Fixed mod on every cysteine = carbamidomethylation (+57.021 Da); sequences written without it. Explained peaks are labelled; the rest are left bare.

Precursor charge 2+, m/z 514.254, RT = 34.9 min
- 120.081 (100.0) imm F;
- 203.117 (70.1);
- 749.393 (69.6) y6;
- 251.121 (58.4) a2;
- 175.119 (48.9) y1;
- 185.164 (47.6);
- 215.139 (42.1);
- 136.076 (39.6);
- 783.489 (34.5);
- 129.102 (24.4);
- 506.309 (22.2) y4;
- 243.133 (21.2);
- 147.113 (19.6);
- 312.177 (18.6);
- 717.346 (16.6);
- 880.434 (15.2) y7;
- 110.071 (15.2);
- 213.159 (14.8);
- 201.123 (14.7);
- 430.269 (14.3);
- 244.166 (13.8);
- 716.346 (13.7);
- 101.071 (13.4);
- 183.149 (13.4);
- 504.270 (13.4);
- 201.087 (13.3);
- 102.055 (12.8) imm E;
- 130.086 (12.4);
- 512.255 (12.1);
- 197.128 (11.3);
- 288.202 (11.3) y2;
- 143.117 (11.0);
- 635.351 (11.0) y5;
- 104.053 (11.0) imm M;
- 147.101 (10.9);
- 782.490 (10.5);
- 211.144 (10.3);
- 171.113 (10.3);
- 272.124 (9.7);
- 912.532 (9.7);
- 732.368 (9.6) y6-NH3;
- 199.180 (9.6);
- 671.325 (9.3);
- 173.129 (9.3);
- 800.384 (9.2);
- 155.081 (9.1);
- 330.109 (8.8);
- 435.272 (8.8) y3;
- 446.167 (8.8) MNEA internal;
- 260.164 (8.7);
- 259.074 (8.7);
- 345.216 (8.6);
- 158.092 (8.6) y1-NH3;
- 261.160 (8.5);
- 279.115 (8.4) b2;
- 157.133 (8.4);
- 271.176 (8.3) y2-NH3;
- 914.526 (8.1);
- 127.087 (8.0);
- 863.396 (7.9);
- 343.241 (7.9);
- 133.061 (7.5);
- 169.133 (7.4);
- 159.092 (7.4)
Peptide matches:
  FMNEAFLR | 99%
Mods: none | Calculated monoisotopic mass: 1026.4957 Da | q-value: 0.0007 | Order not shown by the fragments: none

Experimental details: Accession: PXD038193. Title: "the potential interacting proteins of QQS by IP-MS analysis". Origin (species): Arabidopsis thaliana. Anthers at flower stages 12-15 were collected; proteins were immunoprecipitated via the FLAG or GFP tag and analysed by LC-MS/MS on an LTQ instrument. Experimental condition: material: anthers; time: flower stage 12-15; genotype: QQS overexpression (35S:QQS-GFP); extract: anti-GFP immunoprecipitation. Proteins were cut into peptides with trypsin. Instrument: LTQ; fragmentation: HCD.